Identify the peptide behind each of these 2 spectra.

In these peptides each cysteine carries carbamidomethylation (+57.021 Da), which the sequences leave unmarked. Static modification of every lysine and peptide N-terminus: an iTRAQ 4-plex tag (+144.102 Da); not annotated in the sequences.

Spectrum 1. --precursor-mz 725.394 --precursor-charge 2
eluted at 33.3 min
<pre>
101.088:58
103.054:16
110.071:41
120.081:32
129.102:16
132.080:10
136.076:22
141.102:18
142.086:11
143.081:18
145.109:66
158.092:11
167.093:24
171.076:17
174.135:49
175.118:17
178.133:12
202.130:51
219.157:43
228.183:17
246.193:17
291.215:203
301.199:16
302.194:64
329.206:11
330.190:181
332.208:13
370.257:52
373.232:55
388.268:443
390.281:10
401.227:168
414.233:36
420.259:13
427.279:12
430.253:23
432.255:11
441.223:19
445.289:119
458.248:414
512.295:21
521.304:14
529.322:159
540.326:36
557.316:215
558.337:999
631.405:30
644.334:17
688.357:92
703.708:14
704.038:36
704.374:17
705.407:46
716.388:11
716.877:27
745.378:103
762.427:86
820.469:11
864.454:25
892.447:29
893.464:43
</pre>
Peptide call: GQAGVMGFP[+15.9949]GPK [firm]
Fragment matches:
291.215: y1+
388.268: y2+
445.289: y3+
558.337: y4+
705.407: y5+
762.427: y6+
893.464: y7+
202.130: b1+
330.190: b2+
401.227: b3+
458.248: b4+
557.316: b5+
688.357: b6+
745.378: b7+
892.447: b8+
370.257: y2-H2O+
427.279: y3-H2O+
540.326: y4-H2O+
441.223: b4-NH3+
174.135: a1+
302.194: a2+
373.232: a3+
430.253: a4+
529.322: a5+
864.454: a8+
716.388: prec-H2O++
716.877: prec-NH3++
143.081: int. P[+15.9949]G-CO
171.076: int. P[+15.9949]G
120.081: F immonium
145.109: whole tag

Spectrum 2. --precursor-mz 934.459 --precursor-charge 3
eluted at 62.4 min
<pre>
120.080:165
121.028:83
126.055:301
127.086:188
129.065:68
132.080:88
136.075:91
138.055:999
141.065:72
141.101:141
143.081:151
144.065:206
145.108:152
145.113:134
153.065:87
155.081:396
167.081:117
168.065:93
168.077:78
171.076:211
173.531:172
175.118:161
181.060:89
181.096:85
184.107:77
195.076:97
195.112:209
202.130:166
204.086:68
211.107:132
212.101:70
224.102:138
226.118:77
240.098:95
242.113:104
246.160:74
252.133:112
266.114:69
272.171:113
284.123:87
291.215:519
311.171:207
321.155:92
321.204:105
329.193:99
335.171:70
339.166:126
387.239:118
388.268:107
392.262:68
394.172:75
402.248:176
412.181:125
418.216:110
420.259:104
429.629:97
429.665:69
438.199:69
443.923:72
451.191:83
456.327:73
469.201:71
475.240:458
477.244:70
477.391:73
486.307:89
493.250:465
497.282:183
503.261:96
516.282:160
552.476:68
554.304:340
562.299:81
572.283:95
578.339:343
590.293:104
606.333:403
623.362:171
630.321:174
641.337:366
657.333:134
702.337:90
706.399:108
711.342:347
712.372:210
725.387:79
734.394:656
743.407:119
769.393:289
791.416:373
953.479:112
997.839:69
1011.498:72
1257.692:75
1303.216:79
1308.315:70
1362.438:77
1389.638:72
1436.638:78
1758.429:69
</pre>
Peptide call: GFSGLQGPPGPPGSPGEQGPSGASGPAGPR [firm]
Fragment matches:
175.118: y1+
272.171: y2+
329.193: y3+
497.282: y5+
554.304: y6+
641.337: y7+
712.372: y8+
769.393: y9+
953.479: y11+
477.244: y11++
711.342: y16++
202.130: b1+
493.250: b4+
606.333: b5+
734.394: b6+
791.416: b7+
702.337: y16-H2O++
418.216: b3-H2O+
475.240: b4-H2O+
321.204: a2+
578.339: a5+
706.399: a6+
224.102: int. PGS-H2O
226.118: int. GPA
242.113: int. PGS
252.133: int. GPP
266.114: int. PGE-H2O
284.123: int. PGE
339.166: int. PPGS
412.181: int. PGEQ
469.201: int. PGEQG
503.261: int. PPGPPG
120.080: F immonium
145.108: whole tag

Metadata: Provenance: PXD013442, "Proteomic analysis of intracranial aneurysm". organism=Homo sapiens. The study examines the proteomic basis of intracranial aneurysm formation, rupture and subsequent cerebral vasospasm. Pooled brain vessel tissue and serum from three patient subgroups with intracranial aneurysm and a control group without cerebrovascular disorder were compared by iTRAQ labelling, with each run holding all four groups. Pooled tissue disrupted in liquid nitrogen, lysed in 0.5% SDS/100 mM TEAB, BCA assay; serum pooled and depleted with MARS-14 column; iTRAQ labelling; LC-MS/MS on LTQ Orbitrap. Conditions of this sample: material: brain vessel tissue; groups in itraq mix: control and three intracranial aneurysm subgroups (pooled). Cleaved with trypsin. Measured on LTQ Orbitrap (HCD).